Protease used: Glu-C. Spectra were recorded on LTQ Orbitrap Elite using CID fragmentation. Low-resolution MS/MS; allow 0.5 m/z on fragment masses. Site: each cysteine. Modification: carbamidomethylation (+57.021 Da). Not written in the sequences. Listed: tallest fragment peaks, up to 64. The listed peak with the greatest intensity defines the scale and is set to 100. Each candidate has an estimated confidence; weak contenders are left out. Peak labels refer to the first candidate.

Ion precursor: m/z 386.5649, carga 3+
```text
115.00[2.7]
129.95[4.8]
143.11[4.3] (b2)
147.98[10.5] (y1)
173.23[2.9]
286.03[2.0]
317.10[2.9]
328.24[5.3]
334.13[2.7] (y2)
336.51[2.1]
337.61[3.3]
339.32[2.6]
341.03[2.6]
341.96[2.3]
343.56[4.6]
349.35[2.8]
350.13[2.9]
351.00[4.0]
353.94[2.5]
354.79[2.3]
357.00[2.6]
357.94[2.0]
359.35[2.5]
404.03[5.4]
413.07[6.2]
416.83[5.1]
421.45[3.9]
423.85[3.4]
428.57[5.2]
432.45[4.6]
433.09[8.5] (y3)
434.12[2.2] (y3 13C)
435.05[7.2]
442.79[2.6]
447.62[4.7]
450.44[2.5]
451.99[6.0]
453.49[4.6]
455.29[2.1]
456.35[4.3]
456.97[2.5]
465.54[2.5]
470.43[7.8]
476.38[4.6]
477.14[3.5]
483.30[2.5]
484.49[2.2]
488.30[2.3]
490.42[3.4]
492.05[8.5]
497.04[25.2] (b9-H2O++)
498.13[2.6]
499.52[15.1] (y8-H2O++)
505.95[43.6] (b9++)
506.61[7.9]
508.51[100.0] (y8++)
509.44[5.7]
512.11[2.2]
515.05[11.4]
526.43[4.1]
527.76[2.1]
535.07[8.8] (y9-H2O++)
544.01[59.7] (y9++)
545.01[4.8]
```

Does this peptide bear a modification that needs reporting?
No.

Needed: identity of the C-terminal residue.
Glutamate (E)

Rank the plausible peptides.
#1 AALRGKKVWE - 99%